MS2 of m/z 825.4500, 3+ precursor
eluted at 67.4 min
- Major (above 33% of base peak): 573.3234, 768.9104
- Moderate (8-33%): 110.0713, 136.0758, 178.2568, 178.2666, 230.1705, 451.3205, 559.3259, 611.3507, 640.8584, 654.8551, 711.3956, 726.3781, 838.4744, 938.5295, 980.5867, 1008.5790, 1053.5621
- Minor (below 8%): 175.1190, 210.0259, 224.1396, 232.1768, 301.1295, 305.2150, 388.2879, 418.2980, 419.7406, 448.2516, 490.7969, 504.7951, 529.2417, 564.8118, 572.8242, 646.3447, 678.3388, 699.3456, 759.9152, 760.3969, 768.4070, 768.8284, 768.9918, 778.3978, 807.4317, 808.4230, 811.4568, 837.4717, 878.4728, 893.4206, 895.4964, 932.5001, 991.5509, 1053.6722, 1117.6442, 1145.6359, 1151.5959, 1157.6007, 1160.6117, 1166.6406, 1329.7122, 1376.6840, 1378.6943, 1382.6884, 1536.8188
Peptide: [TMTpro]-VRYDGIHYLDIVDC[Carbamidomethyl]K[TMTpro] - secure
Modifications: a TMTpro tag on the N-terminus, carbamidomethylation on C14 and a TMTpro tag on K15; Elemental formula: C99[13C]14H178N24[15N]4O31S; Theoretical neutral mass: 2473.3285 Da; Backbone bonds with an ion: 10 of 14; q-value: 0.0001; Protein match: Titin (Ttn, A2ASS6); Organism: Mus musculus; Observed mass: 2473.328 Da; Order not fixed by the main ion series: V1-D4, I11-V12
Ions assigned: {"imm H": 110.0713, "imm Y": 136.0758, "HY internal": 301.1295, "intact tag": 305.2150, "b4²⁺": 419.7406, "b5²⁺": 448.2516, "y1": 451.3205, "b6²⁺": 504.7951, "HYLD internal": 529.2417, "b7-NH3²⁺": 564.8118, "b7²⁺": 573.3234, "y2": 611.3507, "b8-NH3²⁺": 646.3447, "b8²⁺": 654.8551, "b9²⁺": 711.3956, "y3": 726.3781, "b10-NH3²⁺": 760.3969, "b10²⁺": 768.9104, "y4-H2O": 807.4317, "y4-NH3": 808.4230, "b4": 838.4744, "b5-NH3": 878.4728, "b5": 895.4964, "b13²⁺": 932.5001, "y5": 938.5295, "a6": 980.5867, "b6-NH3": 991.5509, "b6": 1008.5790, "y6": 1053.5621, "a7": 1117.6442, "b7": 1145.6359, "y7": 1166.6406, "y8": 1329.7122, "b10": 1536.8188}

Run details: The sample derives from Mus musculus. Sample conditions: material: heart. Proteins were digested with trypsin. Run on Orbitrap Fusion Lumos, fragmented with HCD.